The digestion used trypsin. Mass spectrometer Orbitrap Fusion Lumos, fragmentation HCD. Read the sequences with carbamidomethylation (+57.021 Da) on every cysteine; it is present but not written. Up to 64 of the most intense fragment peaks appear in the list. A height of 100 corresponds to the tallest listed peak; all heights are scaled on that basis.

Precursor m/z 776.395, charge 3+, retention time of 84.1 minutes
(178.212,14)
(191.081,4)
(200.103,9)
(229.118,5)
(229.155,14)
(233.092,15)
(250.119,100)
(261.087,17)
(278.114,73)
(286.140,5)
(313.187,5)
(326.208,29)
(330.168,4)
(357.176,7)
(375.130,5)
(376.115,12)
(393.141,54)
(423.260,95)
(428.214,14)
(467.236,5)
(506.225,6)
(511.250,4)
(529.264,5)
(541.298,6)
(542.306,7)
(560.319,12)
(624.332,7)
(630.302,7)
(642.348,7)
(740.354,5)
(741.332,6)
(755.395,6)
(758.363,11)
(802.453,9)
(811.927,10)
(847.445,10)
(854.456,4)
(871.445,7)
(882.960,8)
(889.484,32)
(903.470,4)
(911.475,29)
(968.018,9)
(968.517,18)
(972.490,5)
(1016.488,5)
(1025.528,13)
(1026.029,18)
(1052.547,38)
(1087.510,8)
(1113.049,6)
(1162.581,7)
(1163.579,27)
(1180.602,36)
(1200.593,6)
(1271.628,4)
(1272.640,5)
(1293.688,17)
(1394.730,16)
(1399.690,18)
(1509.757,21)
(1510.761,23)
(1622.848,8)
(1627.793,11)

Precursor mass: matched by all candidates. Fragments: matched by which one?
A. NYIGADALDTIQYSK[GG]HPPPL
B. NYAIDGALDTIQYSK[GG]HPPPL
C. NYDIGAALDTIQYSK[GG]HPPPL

NYDIGAALDTIQYSK[GG]HPPPL, option C. Matched fragment ions of the b and y series: 17 for A, 17 for B and 22 for C.

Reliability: secure, 99%
Peak assignments:
y2+: 229.16
y3+: 326.21
y4+: 423.26
y5+: 560.32
y6+: 802.45
y7+: 889.48
y8+: 1052.55
y9+: 1180.60
y10+: 1293.69
y11+: 1394.73
y12+: 1509.76
y12++: 755.40
y13+: 1622.85
y13++: 811.93
y14++: 847.45
y15++: 882.96
y16++: 911.48
y17++: 968.02
y18++: 1025.53
b2+: 278.11
b3+: 393.14
b4+: 506.23
y9-H2O+: 1162.58
y9-NH3+: 1163.58
b2-NH3+: 261.09
b3-H2O+: 375.13
b3-NH3+: 376.12
a2+: 250.12
GAA internal: 200.10
DI internal: 229.12
DIG internal: 286.14
IGAA internal: 313.19
LDT internal: 330.17
DIGA internal: 357.18
SK[GG]H internal: 467.24
y17++ M+1: 968.52
y18++ M+1: 1026.03
y12+ M+1: 1510.76